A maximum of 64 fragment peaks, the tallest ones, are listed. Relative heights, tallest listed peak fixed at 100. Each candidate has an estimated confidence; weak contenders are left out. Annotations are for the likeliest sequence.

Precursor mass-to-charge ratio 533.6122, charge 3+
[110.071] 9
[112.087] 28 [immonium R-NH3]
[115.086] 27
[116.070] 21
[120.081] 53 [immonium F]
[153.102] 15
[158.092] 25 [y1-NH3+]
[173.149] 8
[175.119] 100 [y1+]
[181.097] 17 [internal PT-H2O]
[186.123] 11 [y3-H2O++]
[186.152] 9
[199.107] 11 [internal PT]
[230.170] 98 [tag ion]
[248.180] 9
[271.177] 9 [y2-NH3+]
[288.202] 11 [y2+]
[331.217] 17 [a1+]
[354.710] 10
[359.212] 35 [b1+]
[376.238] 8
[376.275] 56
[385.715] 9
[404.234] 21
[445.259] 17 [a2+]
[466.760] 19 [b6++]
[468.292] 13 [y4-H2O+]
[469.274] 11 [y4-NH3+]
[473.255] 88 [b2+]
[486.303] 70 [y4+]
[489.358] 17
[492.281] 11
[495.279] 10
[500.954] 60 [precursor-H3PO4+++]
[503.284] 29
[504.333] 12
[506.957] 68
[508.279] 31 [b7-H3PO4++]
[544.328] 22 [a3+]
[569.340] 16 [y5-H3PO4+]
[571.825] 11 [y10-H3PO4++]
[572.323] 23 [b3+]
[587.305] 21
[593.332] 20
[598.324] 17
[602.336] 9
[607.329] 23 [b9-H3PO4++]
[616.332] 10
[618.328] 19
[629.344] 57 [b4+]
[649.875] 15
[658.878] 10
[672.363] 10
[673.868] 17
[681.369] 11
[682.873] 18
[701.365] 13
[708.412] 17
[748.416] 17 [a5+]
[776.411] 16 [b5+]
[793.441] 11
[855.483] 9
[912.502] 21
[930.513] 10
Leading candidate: (+229.16)-ENVGFRT(+79.97)PTIR - confident
Modifications: a TMT 6/10/11-plex tag on the N-terminus and phosphorylation on T7 | Chemical formula: C64[13C]4H113N19[15N]O22P | Bonds covered: 9 of 10 | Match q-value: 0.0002 | Source protein: Myb-related protein A (MYBL1, P10243) | Organism: Homo sapiens | Measured neutral mass: 1597.815 Da

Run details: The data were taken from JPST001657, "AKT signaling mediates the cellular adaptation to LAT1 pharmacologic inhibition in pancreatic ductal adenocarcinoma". The analysed material came from Homo sapiens. The protease here was trypsin. Mass spectrometer: Q Exactive.